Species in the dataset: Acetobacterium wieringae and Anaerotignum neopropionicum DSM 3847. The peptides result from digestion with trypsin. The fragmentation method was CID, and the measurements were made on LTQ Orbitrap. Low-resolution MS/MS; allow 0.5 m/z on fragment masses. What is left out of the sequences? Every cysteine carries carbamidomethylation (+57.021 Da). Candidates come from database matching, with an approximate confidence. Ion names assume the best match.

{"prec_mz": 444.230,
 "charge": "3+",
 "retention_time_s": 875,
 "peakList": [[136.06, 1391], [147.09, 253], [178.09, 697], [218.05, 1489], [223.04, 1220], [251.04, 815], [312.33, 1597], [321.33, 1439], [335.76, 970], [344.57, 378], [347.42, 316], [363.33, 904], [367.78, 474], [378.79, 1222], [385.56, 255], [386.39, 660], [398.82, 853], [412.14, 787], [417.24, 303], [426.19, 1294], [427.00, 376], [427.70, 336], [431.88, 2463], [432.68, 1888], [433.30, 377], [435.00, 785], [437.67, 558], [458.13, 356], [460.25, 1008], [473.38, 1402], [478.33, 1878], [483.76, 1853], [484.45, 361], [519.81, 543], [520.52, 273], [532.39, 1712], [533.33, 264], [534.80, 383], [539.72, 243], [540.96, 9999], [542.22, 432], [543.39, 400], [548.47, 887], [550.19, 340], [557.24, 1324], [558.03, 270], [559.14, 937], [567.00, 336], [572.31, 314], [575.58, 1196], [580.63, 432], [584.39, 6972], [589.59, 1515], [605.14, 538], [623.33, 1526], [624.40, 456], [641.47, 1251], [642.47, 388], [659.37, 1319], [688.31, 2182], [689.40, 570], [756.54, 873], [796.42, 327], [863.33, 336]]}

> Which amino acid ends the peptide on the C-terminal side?
Lysine, symbol K.

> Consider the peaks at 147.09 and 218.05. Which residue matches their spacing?
The step is 70.96; alanine (A) has residue mass 71.04 and matches it.

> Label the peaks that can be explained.
y1 +K 147.09
y2 +A 218.05
y4 +IE 460.25
y6 +QA 659.37
y7 +H 796.42
y7²⁺ 398.82
y10²⁺ +NGL 540.96
y11²⁺ +S 584.39
b2 +YS 251.04
b10²⁺ 557.24
y6-H2O²⁺ 321.33
b10-H2O²⁺ 548.47
a2 223.04
y9²⁺ or b9-H2O²⁺ 483.76
Imm-Y 136.06

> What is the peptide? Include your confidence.
YSNGLHQAIEAK (0.99)